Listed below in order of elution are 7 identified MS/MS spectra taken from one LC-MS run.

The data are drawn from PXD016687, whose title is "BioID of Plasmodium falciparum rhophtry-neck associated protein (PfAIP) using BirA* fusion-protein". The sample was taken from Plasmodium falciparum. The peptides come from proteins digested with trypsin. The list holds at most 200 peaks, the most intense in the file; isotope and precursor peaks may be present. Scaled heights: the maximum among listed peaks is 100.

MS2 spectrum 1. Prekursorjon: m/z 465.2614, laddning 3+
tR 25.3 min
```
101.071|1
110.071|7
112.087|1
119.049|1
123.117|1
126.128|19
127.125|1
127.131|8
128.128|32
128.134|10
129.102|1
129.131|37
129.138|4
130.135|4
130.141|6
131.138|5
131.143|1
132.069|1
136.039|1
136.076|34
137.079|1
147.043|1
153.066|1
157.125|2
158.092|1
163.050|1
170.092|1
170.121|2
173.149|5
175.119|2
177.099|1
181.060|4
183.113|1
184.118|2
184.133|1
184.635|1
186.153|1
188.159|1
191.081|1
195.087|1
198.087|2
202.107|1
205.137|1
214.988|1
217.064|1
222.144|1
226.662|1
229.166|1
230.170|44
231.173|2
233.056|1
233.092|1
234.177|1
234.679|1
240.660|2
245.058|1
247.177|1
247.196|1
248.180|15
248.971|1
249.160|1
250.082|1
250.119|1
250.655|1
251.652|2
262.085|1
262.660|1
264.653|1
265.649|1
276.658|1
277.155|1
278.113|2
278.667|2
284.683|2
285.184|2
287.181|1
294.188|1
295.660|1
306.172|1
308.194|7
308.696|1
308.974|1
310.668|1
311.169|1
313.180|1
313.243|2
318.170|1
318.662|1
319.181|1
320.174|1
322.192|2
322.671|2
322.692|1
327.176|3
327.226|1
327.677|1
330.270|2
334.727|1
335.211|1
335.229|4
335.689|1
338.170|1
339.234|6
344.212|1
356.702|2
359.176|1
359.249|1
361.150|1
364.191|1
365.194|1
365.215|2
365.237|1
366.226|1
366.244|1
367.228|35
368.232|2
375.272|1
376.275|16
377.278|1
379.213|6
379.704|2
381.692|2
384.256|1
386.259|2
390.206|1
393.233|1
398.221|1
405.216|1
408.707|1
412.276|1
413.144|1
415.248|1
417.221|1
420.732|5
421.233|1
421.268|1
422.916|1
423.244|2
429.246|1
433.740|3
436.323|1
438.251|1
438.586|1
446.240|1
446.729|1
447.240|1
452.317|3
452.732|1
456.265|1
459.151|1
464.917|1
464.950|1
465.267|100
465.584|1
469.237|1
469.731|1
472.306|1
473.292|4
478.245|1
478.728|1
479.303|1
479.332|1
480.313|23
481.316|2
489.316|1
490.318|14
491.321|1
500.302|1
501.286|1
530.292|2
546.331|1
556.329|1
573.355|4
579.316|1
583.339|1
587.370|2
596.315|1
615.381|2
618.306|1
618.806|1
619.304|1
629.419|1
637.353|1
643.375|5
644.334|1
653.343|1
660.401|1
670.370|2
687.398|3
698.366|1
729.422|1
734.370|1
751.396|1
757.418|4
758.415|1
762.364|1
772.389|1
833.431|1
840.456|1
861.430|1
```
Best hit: [+229.1629]-HLYNM[+15.9949]NK[+229.1629]
Confidence: 95%
Share of listed intensity explained: 58%; Protein's organism: Plasmodium falciparum; Order taken from the database: none
Interpreted peaks:
mz,ion
230.170,intact tag
129.131,reporter ion
367.228,b1
136.076,imm. Y
128.128,reporter ion
480.313,b2
126.128,reporter ion
376.275,y1
490.318,y2
128.134,reporter ion
127.131,reporter ion
110.071,imm. H
339.234,a1
379.213,b4²⁺
130.141,reporter ion
131.138,reporter ion
643.375,b3
573.355,y3-CH4SO
473.292,y2-NH3
757.418,b4
130.135,reporter ion
129.138,reporter ion
687.398,y4-CH4SO
452.317,a2
322.192,b3²⁺
184.118,b1²⁺
240.660,b2²⁺
231.173,intact tag 13C
368.232,b1 13C
615.381,a3
481.316,b2 13C
278.113,int. YN
127.125,reporter ion
249.160,int. LY-CO
137.079,imm. Y 13C
262.085,int. NM[+15.9949]
637.353,y3
491.321,y2 13C
287.181,y3-CH4SO²⁺
319.181,y3²⁺
758.415,b4 13C
377.278,y1 13C
472.306,y2-H2O
751.396,y4
734.370,y4-NH3
250.119,int. YN-CO
277.155,int. LY
359.249,y1-NH3
310.668,y3-NH3²⁺
322.692,b3²⁺ 13C
452.732,b5²⁺
729.422,a4
131.143,reporter ion
311.169,y3-NH3²⁺ 13C
840.456,b5-CH4SO

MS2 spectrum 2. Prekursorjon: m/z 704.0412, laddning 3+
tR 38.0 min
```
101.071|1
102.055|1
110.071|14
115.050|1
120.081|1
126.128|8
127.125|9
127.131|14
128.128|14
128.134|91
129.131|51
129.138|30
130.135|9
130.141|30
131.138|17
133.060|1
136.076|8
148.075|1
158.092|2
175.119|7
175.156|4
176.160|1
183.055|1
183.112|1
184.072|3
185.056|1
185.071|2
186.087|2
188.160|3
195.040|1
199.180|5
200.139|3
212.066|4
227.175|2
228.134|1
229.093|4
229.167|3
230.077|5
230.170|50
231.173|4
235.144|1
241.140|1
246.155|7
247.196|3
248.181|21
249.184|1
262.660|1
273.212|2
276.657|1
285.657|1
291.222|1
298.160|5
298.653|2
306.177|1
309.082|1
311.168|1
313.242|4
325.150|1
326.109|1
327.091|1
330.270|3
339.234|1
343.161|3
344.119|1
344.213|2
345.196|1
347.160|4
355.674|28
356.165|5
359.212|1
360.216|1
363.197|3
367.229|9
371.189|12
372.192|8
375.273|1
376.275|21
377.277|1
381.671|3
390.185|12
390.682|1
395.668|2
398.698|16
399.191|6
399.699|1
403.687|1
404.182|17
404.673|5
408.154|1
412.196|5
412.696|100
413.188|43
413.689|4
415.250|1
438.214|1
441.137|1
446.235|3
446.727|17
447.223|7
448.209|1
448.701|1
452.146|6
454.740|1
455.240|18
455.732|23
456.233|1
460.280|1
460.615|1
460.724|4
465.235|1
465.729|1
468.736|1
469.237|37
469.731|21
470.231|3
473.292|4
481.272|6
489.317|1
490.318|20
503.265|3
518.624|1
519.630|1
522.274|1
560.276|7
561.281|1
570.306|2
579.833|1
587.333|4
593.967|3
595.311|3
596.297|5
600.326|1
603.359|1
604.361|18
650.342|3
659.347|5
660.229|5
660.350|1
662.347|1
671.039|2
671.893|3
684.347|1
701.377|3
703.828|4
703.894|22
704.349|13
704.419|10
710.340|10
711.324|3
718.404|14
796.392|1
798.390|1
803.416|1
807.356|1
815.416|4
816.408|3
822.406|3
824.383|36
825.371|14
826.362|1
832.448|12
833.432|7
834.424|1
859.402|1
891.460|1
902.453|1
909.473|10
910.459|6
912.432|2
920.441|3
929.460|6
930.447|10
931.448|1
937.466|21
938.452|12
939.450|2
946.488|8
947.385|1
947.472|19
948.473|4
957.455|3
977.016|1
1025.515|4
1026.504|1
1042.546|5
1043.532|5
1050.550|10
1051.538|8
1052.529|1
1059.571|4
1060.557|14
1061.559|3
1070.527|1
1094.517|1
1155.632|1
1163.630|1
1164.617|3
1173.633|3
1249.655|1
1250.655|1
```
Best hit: [+229.1629]-HNNDNIIINN[+0.9840]NNNK[+229.1629]
Confidence: 85%
Alternatives: [+229.1629]-HNNDNIIIN[+0.9840]NNNNK[+229.1629] (5%)
The doubt is over which residue is modified.
Share of listed intensity explained: 60%; Protein's organism: Plasmodium falciparum; Order taken from the database: none
Interpreted peaks, assuming the first:
mz,ion
412.696,b5²⁺
128.134,reporter ion
129.131,reporter ion
230.170,intact tag
469.237,b6²⁺
824.383,b5
130.141,reporter ion
129.138,reporter ion
355.674,b4²⁺
376.275,y1
937.466,b6
490.318,y2
947.472,y6
604.361,y3
131.138,reporter ion
404.182,b5-NH3²⁺
110.071,imm. H
128.128,reporter ion
718.404,y4
1060.557,y7
127.131,reporter ion
710.340,b4
909.473,a6
930.447,y6-NH3
1050.550,b7
367.229,b1
130.135,reporter ion
127.125,reporter ion
126.128,reporter ion
833.432,y5
481.272,b2
1043.532,y7-NH3
298.160,b3²⁺
230.077,int. ND
199.180,int. II-CO
815.416,y12²⁺
229.093,int. NN
948.473,y6 13C
231.173,intact tag 13C
460.724,b6-NH3²⁺
473.292,y2-NH3
347.160,b4-NH3²⁺
701.377,y4-NH3
920.441,b6-NH3
1173.633,y8
816.408,y5-NH3
595.311,b3
200.139,int. NI-CO
1061.559,y7 13C
343.161,int. DNI
227.175,int. II
241.140,b2²⁺
344.119,int. NND
228.134,int. NI
339.234,a1
403.687,b5-H2O²⁺
807.356,b5-NH3
377.277,y1 13C
931.448,y6-NH3 13C
1163.630,b8
465.729,y6-NH3²⁺
522.274,y7-NH3²⁺
796.392,a5
859.402,b13-NH3²⁺

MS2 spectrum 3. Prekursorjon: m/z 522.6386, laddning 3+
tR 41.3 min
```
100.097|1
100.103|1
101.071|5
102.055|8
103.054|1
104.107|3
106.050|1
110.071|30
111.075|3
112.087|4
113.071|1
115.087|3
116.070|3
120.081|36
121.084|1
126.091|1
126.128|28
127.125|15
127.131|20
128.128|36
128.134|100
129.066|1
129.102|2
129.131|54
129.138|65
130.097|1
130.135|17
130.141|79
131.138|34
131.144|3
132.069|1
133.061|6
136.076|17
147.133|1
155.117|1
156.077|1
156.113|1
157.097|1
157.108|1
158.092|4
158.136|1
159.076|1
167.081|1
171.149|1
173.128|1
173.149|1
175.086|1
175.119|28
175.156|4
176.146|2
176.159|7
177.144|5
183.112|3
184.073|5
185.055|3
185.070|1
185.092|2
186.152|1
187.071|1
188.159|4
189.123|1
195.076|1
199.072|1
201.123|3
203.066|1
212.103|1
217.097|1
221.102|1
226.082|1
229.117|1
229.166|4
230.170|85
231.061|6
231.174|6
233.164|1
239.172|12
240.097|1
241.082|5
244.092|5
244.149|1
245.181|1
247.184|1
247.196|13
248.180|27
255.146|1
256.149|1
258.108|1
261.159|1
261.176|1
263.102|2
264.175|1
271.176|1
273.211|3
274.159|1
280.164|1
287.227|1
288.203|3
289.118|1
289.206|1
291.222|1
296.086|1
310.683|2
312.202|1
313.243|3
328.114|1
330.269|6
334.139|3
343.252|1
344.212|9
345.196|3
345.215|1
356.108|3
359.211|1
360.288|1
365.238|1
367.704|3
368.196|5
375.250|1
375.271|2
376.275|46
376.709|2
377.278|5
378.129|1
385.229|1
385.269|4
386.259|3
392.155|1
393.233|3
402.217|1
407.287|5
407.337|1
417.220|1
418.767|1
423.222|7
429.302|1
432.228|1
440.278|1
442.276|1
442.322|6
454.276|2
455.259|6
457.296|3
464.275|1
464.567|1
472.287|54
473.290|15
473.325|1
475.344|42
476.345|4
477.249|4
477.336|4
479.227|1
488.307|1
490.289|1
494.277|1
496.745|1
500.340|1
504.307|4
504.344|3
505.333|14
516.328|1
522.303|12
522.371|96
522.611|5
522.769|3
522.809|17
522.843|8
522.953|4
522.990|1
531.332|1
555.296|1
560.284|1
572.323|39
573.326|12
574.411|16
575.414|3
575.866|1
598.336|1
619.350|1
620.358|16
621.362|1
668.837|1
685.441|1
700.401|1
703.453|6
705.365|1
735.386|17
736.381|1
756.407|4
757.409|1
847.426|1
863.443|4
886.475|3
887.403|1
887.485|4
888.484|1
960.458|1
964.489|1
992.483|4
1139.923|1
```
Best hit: K[+229.1629]FDDQEVVK[+229.1629]
Confidence: 90%
Share of listed intensity explained: 54%; Protein's organism: Plasmodium falciparum; Order taken from the database: K1-F2
Interpreted peaks:
mz,ion
128.134,reporter ion
230.170,intact tag
130.141,reporter ion
129.138,reporter ion
129.131,reporter ion
376.275,y1
475.344,y2
120.081,imm. F
128.128,reporter ion
131.138,reporter ion
126.128,reporter ion
127.131,reporter ion
130.135,reporter ion
735.386,b4
574.411,y3
620.358,b3
127.125,reporter ion
505.333,b2
102.055,imm. E
423.222,b5-H2O²⁺
703.453,y4
330.269,a1
231.174,intact tag 13C
101.071,imm. Q
368.196,b4²⁺
377.278,y1 13C
863.443,b5
476.345,y2 13C
992.483,b6
477.336,a2
131.144,reporter ion
575.414,y3 13C
310.683,b3²⁺
964.489,a6
621.362,b3 13C
378.129,int. FDD
496.745,b6²⁺
488.307,b2-NH3
685.441,y4-H2O
121.084,imm. F 13C
432.228,b5²⁺

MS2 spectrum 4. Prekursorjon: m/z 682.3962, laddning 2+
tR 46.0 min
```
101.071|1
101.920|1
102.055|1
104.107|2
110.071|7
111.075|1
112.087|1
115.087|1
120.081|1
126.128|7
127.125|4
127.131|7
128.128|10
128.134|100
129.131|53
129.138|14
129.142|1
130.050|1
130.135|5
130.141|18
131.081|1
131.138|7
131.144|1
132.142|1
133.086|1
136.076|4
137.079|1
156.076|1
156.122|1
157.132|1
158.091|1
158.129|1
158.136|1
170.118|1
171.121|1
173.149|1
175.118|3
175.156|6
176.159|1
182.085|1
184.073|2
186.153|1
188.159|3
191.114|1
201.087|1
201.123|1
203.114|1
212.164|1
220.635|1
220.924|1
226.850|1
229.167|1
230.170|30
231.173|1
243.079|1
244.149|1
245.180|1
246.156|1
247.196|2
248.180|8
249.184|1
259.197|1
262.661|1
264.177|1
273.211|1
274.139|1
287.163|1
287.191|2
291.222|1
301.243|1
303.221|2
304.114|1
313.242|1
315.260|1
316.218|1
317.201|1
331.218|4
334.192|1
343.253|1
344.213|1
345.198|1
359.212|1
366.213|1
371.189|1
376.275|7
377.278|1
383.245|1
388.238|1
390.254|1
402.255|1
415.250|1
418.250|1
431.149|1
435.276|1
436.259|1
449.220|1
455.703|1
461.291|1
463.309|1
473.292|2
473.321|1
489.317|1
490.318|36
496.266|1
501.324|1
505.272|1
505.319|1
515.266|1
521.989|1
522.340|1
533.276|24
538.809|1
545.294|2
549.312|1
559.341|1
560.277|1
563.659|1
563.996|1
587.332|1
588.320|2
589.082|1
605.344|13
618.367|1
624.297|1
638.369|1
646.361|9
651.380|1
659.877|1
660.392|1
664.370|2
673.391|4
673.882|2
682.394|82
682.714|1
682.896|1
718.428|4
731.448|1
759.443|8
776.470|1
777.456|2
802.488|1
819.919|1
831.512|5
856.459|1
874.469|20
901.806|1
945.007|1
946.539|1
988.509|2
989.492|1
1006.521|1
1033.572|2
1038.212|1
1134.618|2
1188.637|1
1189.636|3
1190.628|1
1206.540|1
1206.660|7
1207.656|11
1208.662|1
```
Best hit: [+229.1629]-TSDIIN[+0.9840]NK[+229.1629]
Confidence: 99%
Share of listed intensity explained: 80%; Protein's organism: Plasmodium falciparum; Order taken from the database: none
Interpreted peaks:
mz,ion
128.134,reporter ion
682.394,prec²⁺
129.131,reporter ion
490.318,y2
230.170,intact tag
533.276,b3
874.469,b6
130.141,reporter ion
129.138,reporter ion
605.344,y3
128.128,reporter ion
646.361,b4
759.443,b5
127.131,reporter ion
126.128,reporter ion
376.275,y1
131.138,reporter ion
831.512,y5
130.135,reporter ion
331.218,b1
718.428,y4
127.125,reporter ion
673.391,prec-H2O²⁺
473.292,y2-NH3
1033.572,y7
303.221,a1
988.509,b7
673.882,prec-NH3²⁺
588.320,y3-NH3
418.250,b2
231.173,intact tag 13C
946.539,y6
515.266,b3-H2O
731.448,a5
682.896,prec²⁺ 13C
390.254,a2
856.459,b6-H2O
618.367,a4
129.142,reporter ion
377.278,y1 13C
131.144,reporter ion
587.332,y3-H2O
132.142,reporter ion 13C

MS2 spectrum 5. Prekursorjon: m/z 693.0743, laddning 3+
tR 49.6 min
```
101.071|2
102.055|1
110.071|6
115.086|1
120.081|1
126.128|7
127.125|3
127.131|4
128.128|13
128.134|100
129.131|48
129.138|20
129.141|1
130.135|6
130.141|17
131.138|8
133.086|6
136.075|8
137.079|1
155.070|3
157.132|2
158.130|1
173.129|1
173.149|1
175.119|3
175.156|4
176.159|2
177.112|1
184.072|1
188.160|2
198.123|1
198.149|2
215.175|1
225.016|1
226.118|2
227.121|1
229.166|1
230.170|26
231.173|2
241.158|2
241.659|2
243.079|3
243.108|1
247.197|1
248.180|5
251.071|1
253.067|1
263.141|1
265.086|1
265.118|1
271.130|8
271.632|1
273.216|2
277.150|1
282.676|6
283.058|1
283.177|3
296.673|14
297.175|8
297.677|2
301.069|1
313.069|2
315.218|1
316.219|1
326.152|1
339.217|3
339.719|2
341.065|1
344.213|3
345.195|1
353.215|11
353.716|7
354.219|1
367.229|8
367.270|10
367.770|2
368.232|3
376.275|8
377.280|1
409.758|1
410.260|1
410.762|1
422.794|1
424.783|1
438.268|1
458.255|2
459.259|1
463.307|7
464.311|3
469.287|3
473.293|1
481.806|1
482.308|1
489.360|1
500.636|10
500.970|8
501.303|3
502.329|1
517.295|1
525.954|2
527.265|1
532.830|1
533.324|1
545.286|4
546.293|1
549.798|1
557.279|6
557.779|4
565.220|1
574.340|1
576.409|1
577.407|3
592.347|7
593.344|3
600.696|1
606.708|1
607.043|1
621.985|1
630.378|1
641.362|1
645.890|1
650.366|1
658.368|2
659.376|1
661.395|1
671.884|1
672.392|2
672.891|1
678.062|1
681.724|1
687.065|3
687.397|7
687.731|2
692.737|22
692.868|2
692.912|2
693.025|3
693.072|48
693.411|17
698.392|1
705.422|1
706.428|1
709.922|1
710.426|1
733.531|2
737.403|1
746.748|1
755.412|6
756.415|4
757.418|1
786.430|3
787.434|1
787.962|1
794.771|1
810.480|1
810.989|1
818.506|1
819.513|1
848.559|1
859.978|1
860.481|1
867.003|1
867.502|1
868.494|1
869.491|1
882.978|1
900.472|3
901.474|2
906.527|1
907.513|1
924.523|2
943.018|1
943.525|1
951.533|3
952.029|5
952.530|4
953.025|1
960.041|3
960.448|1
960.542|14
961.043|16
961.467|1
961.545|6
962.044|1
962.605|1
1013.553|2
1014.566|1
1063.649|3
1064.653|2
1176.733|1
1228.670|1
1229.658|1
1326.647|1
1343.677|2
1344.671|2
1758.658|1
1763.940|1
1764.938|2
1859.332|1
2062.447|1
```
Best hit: [+229.1629]-NNSLQNITNDK[+229.1629]K[+229.1629] selected as M+1
Confidence: 99%
Share of listed intensity explained: 48%; Protein's organism: Plasmodium falciparum; Order taken from the database: none
Interpreted peaks:
mz,ion
128.134,reporter ion
129.131,reporter ion
230.170,intact tag
692.737,prec³⁺
129.138,reporter ion
130.141,reporter ion
128.128,reporter ion
367.270,y2²⁺
131.138,reporter ion
376.275,y1
687.397,prec-NH3³⁺ 13C
126.128,reporter ion
130.135,reporter ion
127.131,reporter ion
545.286,b3
900.472,b6
687.065,prec-NH3³⁺
344.213,b1
786.430,b5
1063.649,y5
127.125,reporter ion
367.770,y2²⁺ 13C
658.368,b4
458.255,b2
1343.677,b10
733.531,y2
1064.653,y5 13C
231.173,intact tag 13C
901.474,b6 13C
1344.671,b10 13C
687.731,prec-NH3³⁺ 13C2
1013.553,b7
101.071,imm. Q
867.502,y11²⁺ 13C
481.806,y4²⁺
867.003,y11²⁺
962.605,y4
709.922,y8²⁺
645.890,y7²⁺
377.280,y1 13C
129.141,reporter ion
1326.647,b10-NH3
473.293,y4-NH3²⁺
630.378,a4
482.308,y4²⁺ 13C
848.559,y3
517.295,a3
424.783,y3²⁺
787.434,b5 13C
659.376,b4 13C
459.259,b2 13C
1176.733,y6
710.426,y8²⁺ 13C
546.293,b3 13C

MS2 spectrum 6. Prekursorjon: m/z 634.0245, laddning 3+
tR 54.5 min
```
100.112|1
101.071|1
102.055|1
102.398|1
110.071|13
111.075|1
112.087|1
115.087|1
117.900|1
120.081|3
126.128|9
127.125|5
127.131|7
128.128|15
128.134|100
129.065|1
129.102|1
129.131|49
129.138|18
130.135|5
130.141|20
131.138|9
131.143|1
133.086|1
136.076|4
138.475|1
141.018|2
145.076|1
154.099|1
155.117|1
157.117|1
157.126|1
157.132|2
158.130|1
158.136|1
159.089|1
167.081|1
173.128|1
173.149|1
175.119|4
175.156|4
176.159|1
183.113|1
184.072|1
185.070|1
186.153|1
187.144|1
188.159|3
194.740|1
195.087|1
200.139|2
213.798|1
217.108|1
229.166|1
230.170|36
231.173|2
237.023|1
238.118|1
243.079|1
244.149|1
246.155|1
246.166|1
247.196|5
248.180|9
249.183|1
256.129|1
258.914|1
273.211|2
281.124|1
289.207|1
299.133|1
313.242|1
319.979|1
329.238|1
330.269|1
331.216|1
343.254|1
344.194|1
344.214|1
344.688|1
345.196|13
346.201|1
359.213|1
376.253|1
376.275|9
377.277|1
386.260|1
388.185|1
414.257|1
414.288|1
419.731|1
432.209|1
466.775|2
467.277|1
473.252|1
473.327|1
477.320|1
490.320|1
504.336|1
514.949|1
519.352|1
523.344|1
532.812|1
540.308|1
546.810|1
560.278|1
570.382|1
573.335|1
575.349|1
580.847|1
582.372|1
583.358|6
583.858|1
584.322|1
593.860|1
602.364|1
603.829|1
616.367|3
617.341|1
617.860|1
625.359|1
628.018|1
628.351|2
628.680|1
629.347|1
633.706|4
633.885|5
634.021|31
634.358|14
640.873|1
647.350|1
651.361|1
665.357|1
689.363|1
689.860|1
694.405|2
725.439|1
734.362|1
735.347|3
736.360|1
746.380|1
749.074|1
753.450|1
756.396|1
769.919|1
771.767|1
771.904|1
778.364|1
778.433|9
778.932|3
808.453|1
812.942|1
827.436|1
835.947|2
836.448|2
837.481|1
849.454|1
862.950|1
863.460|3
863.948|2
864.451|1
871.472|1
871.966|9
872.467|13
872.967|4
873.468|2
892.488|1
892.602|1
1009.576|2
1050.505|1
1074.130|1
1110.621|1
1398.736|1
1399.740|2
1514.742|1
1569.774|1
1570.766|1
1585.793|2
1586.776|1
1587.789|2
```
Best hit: [+229.1629]-N[+0.9840]GAFDK[+229.1629]NGNFK[+229.1629]
Confidence: 99%
Share of listed intensity explained: 69%; Protein's organism: Plasmodium falciparum; Order taken from the database: G2-A3, G8-N9
Interpreted peaks:
mz,ion
128.134,reporter ion
129.131,reporter ion
230.170,intact tag
634.021,prec³⁺
130.141,reporter ion
129.138,reporter ion
128.128,reporter ion
634.358,prec³⁺ 13C
345.196,b1
126.128,reporter ion
131.138,reporter ion
778.433,y10²⁺
376.275,y1
127.131,reporter ion
583.358,y6²⁺
130.135,reporter ion
127.125,reporter ion
778.932,y10²⁺ 13C
120.081,imm. F
735.347,b5
628.351,prec-NH3³⁺
231.173,intact tag 13C
694.405,y4
583.858,y6²⁺ 13C
523.344,y2
377.277,y1 13C
628.680,prec-NH3³⁺ 13C
628.018,prec-H2O³⁺
346.201,b1 13C
473.252,b3
769.919,y10-NH3²⁺
603.829,b7²⁺
131.143,reporter ion
640.873,y7²⁺
808.453,y5
689.363,b9²⁺
689.860,b9²⁺ 13C
546.810,b6²⁺

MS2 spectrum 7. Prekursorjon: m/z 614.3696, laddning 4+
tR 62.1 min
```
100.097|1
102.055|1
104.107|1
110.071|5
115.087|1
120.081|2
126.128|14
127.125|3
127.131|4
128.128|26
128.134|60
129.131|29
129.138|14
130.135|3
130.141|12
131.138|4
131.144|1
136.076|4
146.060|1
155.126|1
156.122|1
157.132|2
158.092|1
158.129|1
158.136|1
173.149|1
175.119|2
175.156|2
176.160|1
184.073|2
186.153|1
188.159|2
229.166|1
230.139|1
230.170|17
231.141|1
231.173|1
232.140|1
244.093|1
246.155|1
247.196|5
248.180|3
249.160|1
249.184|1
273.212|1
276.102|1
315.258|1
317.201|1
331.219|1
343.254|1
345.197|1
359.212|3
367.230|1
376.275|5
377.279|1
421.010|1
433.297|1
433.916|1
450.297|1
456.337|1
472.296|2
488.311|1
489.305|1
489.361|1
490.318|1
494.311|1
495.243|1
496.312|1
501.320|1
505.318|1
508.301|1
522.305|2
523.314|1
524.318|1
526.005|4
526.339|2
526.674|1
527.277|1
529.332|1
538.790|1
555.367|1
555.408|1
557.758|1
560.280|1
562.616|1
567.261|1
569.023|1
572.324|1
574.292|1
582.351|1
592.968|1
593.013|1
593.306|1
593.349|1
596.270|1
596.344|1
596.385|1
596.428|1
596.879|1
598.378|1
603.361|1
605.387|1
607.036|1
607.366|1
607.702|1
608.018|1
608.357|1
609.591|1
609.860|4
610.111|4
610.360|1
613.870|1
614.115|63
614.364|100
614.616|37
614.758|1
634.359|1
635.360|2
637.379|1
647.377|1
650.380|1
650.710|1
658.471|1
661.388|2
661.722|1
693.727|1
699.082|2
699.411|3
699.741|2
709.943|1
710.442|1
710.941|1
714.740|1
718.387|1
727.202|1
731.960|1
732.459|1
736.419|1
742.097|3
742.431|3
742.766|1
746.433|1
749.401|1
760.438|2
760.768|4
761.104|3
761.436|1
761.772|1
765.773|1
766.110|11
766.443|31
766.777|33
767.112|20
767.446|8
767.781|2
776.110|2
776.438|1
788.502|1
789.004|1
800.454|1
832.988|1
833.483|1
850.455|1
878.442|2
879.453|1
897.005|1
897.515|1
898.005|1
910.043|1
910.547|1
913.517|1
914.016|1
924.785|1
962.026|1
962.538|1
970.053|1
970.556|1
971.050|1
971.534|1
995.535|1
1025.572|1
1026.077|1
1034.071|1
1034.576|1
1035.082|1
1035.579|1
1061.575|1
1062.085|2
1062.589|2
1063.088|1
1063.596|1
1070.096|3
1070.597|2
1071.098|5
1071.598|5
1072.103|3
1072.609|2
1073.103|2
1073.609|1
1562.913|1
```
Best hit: [+229.1629]-ELYNELNK[+229.1629]K[+229.1629]EEK[+229.1629] selected as M+1
Confidence: 99%
Share of listed intensity explained: 66%; Protein's organism: Plasmodium falciparum; Order taken from the database: none
Interpreted peaks:
mz,ion
614.364,prec⁴⁺ 13C
614.115,prec⁴⁺
128.134,reporter ion
614.616,prec⁴⁺ 13C2
129.131,reporter ion
128.128,reporter ion
230.170,intact tag
126.128,reporter ion
129.138,reporter ion
130.141,reporter ion
376.275,y1
526.005,y7³⁺
131.138,reporter ion
610.111,prec-NH3⁴⁺ 13C
127.131,reporter ion
136.076,imm. Y
609.860,prec-NH3⁴⁺
359.212,b1
699.411,y11³⁺ 13C
130.135,reporter ion
127.125,reporter ion
526.339,y7³⁺ 13C
699.082,y11³⁺
661.388,y10³⁺
878.442,b5
472.296,b2
699.741,y11³⁺ 13C2
635.360,b3
231.173,intact tag 13C
505.318,y2
731.960,y6²⁺
102.055,imm. E
610.360,prec-NH3⁴⁺ 13C2
749.401,b4
634.359,y3
650.380,b10³⁺
607.036,y9³⁺
450.297,y5³⁺
607.366,y9³⁺ 13C
732.459,y6²⁺ 13C
607.702,y9³⁺ 13C2
879.453,b5 13C
331.219,a1
650.710,b10³⁺ 13C
488.311,y6³⁺
789.004,y7²⁺ 13C
850.455,a5
377.279,y1 13C
526.674,y7³⁺ 13C2
788.502,y7²⁺
661.722,y10³⁺ 13C
131.144,reporter ion
496.312,y4²⁺
569.023,y8³⁺
910.547,y9²⁺ 13C
910.043,y9²⁺